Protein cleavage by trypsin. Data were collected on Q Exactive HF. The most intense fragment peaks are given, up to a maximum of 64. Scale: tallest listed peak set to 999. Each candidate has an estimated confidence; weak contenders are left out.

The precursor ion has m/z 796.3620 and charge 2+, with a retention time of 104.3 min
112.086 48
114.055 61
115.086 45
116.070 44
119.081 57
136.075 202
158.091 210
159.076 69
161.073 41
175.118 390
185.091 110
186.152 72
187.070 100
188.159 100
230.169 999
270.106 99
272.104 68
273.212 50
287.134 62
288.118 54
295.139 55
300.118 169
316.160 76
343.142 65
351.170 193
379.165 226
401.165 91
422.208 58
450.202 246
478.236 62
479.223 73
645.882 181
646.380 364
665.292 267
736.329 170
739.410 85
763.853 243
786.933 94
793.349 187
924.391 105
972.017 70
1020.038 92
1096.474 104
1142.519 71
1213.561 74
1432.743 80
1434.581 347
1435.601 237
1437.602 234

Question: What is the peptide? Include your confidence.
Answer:
  (+229.16)-C(+45.99)ASQAGMTAYGTR, probability 0.99

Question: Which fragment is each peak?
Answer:
m/z 112.086: imm R-NH3
m/z 136.075: imm Y
m/z 158.091: y1-NH3
m/z 175.118: y1
m/z 230.169: intact tag
m/z 287.134: internal ASQ
m/z 316.160: y3-NH3
m/z 351.170: a1
m/z 379.165: b1
m/z 422.208: a2
m/z 450.202: b2
m/z 478.236: y4-H2O
m/z 479.223: y4-NH3
m/z 665.292: b4
m/z 736.329: b5
m/z 793.349: b6
m/z 924.391: b7
m/z 1096.474: b9
m/z 1142.519: y11
m/z 1213.561: y12